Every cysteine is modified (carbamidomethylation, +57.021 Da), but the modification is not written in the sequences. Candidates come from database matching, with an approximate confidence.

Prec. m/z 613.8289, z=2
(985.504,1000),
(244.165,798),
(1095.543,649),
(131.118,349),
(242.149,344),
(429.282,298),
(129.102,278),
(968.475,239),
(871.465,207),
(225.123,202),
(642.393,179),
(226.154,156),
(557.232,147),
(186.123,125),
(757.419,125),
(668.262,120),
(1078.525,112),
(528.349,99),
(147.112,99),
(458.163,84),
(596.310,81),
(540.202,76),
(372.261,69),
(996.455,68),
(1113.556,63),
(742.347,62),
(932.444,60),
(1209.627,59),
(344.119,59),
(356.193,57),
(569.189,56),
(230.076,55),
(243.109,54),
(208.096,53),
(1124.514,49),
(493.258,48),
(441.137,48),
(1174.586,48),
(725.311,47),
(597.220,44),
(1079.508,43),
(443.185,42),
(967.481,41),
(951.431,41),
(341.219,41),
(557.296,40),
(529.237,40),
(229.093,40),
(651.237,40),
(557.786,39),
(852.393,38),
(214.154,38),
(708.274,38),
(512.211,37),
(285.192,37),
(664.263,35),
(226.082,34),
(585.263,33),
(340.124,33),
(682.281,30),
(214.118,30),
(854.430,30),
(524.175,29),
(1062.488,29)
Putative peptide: IQNNDNVGKPK
Assignment confidence: very strong, 99%
Modified residues: none; Molecular formula: C51H87N17O18; Monoisotopic mass: 1225.6415 Da; Intensity explained: 73%; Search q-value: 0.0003; Stretches of unproven order: none
Annotation: 129.10 = y1-H2O, 147.11 = y1, 186.12 = internal-GK, 214.12 = internal-NV, 214.15 = a2, 225.12 = b2-NH3, 226.15 = y2-H2O, 229.09 = internal-NN, 230.08 = internal-ND, 242.15 = b2, 243.11 = internal-QN, 244.17 = y2, 285.19 = internal-VGK, 344.12 = internal-NND, 356.19 = b3, 372.26 = y3, 429.28 = y4, 443.19 = internal-NDNV, 458.16 = internal-NNDN, 493.26 = y9²⁺, 528.35 = y5, 585.26 = b5, 642.39 = y6, 682.28 = b6-NH3, 757.42 = y7, 854.43 = y8-NH3, 871.47 = y8, 968.48 = y9-NH3, 985.50 = y9, 1095.54 = y10-H2O, 1113.56 = y10

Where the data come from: Cleavage enzyme: trypsin. Acquisition was done on Orbitrap Fusion Lumos.